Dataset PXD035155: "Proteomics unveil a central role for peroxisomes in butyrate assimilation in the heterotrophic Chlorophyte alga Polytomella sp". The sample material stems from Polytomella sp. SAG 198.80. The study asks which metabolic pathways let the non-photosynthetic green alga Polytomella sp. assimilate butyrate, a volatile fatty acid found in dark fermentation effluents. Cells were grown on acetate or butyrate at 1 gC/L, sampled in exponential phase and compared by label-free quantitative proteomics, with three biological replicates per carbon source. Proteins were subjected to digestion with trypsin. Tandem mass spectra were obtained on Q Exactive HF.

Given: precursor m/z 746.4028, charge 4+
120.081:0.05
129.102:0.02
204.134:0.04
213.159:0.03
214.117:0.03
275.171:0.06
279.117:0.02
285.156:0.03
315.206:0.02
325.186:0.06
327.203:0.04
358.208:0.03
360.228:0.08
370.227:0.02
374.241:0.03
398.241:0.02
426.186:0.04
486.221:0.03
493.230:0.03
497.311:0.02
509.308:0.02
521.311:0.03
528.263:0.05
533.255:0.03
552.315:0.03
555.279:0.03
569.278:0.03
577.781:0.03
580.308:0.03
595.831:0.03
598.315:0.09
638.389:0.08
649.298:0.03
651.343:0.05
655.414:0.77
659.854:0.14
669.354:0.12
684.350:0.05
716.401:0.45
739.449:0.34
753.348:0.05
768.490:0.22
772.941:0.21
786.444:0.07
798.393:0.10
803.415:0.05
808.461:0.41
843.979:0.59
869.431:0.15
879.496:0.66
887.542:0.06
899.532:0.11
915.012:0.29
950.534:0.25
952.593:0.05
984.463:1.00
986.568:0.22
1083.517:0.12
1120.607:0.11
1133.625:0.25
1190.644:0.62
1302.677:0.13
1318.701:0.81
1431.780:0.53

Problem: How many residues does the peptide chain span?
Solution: 30 residues in total.

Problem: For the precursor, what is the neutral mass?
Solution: Computed: 2981.582 Da. Method: (m/z − 1.00728) × 4.

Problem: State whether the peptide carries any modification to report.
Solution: No.

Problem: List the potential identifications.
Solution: {"DKGPSIAEADVAAAAALLQSSERPLFVAGK": "very high, 99%"}

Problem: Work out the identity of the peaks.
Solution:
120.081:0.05 [imm F]
129.102:0.02 [y1-H2O]
204.134:0.04 [y2]
213.159:0.03 [none]
214.117:0.03 [internal-AAA]
275.171:0.06 [y3]
279.117:0.02 [none]
285.156:0.03 [internal-AAAA]
315.206:0.02 [none]
325.186:0.06 [none]
327.203:0.04 [internal-AAAL]
358.208:0.03 [none]
360.228:0.08 [internal-LFV]
370.227:0.02 [none]
374.241:0.03 [y4]
398.241:0.02 [none]
426.186:0.04 [none]
486.221:0.03 [none]
493.230:0.03 [none]
497.311:0.02 [none]
509.308:0.02 [none]
521.311:0.03 [y5]
528.263:0.05 [none]
533.255:0.03 [b11-H2O 2+]
552.315:0.03 [y10 2+]
555.279:0.03 [none]
569.278:0.03 [b12-NH3 2+]
577.781:0.03 [b12 2+]
580.308:0.03 [b6-H2O]
595.831:0.03 [y11 2+]
598.315:0.09 [b6]
638.389:0.08 [none]
649.298:0.03 [none]
651.343:0.05 [b7-H2O]
655.414:0.77 [none]
659.854:0.14 [y12 2+]
669.354:0.12 [b7]
684.350:0.05 [b15 2+]
716.401:0.45 [y13 2+]
739.449:0.34 [none]
753.348:0.05 [none]
768.490:0.22 [none]
772.941:0.21 [y14 2+]
786.444:0.07 [none]
798.393:0.10 [b8]
803.415:0.05 [none]
808.461:0.41 [y15 2+]
843.979:0.59 [y16 2+]
869.431:0.15 [b9]
879.496:0.66 [y17 2+]
887.542:0.06 [y8]
899.532:0.11 [none]
915.012:0.29 [y18 2+]
950.534:0.25 [y19 2+]
952.593:0.05 [none]
984.463:1.00 [b10]
986.568:0.22 [none]
1083.517:0.12 [b11]
1120.607:0.11 [none]
1133.625:0.25 [none]
1190.644:0.62 [y11]
1302.677:0.13 [none]
1318.701:0.81 [y12]
1431.780:0.53 [y13]

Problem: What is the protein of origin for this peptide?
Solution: 2-hydroxyacyl-CoA lyase (PPAR00522_LOCUS4800, A0A7S0UUS4, Polytomella parva), residues 756 to 785.

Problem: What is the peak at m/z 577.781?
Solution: m/z 577.781 is labelled b12 2+, which refers to the first 12 residues (DKGPSIAEADVA), charge 2+.